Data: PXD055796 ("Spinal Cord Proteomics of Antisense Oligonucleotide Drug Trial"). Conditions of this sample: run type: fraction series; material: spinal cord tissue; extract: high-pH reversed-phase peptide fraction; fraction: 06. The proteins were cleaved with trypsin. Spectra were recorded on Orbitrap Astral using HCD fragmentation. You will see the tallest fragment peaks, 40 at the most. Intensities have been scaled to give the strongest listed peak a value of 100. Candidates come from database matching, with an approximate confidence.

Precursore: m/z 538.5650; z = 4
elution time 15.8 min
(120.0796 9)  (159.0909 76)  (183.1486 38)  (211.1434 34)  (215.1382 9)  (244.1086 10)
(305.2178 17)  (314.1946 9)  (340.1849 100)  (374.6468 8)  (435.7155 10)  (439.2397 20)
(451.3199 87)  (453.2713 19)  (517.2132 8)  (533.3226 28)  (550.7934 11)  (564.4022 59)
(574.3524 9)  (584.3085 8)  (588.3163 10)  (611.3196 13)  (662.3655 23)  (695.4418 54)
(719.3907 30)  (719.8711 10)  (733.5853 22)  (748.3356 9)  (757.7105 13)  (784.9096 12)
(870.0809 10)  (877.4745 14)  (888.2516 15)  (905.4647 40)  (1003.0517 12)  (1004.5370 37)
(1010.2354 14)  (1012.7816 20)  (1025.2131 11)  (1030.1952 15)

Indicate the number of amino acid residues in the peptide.
Residues: 13.

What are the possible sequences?
[TMTpro]-LDEGWVPLEIMIK[TMTpro] 0.99

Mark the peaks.
| m/z | ion |
|---|---|
| 340.1849 | PLE internal |
| 451.3199 | y1 |
| 159.0909 | imm. W |
| 564.4022 | y2 |
| 695.4418 | y3 |
| 905.4647 | b5 |
| 183.1486 | PL-CO internal |
| 1004.5370 | b6 |
| 211.1434 | PL internal |
| 719.3907 | b4 |
| 533.3226 | b2 |
| 662.3655 | b3 |
| 453.2713 | PLEI internal |
| 877.4745 | a5 |
| 244.1086 | GW internal |
| 574.3524 | y7++ |
| 584.3085 | PLEIM internal |